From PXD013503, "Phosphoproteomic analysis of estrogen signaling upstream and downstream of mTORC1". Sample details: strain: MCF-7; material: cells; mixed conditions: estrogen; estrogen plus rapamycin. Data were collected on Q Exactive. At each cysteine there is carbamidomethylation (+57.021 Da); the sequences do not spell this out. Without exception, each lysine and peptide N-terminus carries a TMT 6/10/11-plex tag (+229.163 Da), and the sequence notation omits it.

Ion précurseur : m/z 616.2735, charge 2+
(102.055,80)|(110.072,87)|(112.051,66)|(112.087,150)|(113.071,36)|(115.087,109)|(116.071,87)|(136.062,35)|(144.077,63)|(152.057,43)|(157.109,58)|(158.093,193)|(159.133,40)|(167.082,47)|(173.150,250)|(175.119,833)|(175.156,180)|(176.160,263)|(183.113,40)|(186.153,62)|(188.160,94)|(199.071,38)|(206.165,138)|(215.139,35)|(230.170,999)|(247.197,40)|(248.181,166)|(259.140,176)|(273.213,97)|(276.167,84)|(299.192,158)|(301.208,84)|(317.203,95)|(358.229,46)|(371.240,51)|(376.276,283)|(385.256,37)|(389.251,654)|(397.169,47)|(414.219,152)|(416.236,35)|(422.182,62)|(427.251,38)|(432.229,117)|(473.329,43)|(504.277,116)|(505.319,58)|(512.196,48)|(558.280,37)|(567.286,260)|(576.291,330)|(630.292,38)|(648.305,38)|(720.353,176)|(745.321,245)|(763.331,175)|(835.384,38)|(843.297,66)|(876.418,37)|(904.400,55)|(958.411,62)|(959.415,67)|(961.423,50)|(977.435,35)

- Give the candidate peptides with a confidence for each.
  S[Phospho]DSEDITR
Estimated confidence: near certain

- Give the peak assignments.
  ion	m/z
Imm-E	102.055
Imm-R-NH3	112.087
y1-H2O+	157.109
y1-NH3+	158.093
y1+	175.119
whole tag	230.170
y2-NH3+	259.140
y2+	276.167
y3-H2O+	371.240
y3+	389.251
b1+	397.169
b2-H3PO4+	414.219
y4+	504.277
b2+	512.196
prec-H3PO4++	567.286
b4-H3PO4+	630.292
y6+	720.353
b5-H3PO4+	745.321
y7+	835.384
b5+	843.297

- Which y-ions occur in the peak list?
  y1, y2, y3, y4, y6 and y7.

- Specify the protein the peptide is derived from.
  Homeobox protein Meis1 (MEIS1, O00470), residues 196 to 203.

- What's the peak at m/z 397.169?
  What appears at m/z 397.169 is b1+, namely the first residue (S), charge 1+.

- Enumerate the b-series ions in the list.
  b1, b2 and b5.